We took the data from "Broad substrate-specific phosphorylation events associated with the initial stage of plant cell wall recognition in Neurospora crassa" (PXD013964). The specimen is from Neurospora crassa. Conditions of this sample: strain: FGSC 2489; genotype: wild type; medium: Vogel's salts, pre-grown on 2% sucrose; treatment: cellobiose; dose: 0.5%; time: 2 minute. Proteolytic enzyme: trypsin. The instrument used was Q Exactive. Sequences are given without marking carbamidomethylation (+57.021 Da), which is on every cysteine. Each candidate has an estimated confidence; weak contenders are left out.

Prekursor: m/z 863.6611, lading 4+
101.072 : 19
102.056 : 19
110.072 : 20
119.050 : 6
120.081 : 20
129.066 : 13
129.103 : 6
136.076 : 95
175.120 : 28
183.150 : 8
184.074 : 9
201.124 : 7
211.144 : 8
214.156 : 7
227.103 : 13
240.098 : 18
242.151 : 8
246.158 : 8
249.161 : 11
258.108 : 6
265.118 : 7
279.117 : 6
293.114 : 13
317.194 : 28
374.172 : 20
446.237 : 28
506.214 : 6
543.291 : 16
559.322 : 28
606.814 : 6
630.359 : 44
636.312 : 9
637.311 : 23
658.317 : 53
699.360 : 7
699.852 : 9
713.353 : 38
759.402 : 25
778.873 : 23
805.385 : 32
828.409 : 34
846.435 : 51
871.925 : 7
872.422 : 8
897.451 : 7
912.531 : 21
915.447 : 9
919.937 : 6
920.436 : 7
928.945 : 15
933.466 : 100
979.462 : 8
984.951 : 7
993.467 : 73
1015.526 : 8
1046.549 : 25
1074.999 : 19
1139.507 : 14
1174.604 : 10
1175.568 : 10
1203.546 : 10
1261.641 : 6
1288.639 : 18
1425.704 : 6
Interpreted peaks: y1 +R = 175.120; y2 +A = 246.158; y3 +A = 317.194; y4 +E = 446.237; y5 +L = 559.322; y6 +A = 630.359; y7 +E = 759.402; y8 +S = 846.435; y9 +S = 933.466; y10 +L = 1046.549; y11 +Q = 1174.604; b5 = 543.291; b6 +D = 658.317; b7 +F = 805.385; b9 +PL = 1015.526; b11 +CI = 1288.639; b12 +H = 1425.704; b12^2 = 713.353; b13^2 +M = 778.873; b14^2 +V = 828.409; b15^2 +S = 871.925; b16^2 +N = 928.945; b17^2 +E = 993.467; b18^2 +Y = 1074.999; b20^2 +EQ = 1203.546; b11-NH3^2 = 636.312; b16-H2O^2 = 919.937; b16-NH3^2 = 920.436; b17-NH3^2 = 984.951; internal-PL-CO = 183.150; internal-TV = 201.124; internal-PL = 211.144; internal-QL-CO = 214.156; internal-EQ-H2O = 240.098; internal-QL = 242.151; internal-EQ = 258.108; internal-EY-CO = 265.118; internal-EY = 293.114; Q immonium = 101.072; E immonium = 102.056; H immonium = 110.072; F immonium = 120.081; Y immonium = 136.076; b15^2 iso1 = 872.422
Best candidate: RATVDDFPLCIHMVSNEYEQLSSEALEAAR (99%)
Precursor mass error: -0.9 ppm
Explained intensity: 83%
Bond coverage: 23 of 29
Protein: 60S ribosomal protein L10 (NCU08964, Q7S7F0)
Residues: 40-69
Taxon: Neurospora crassa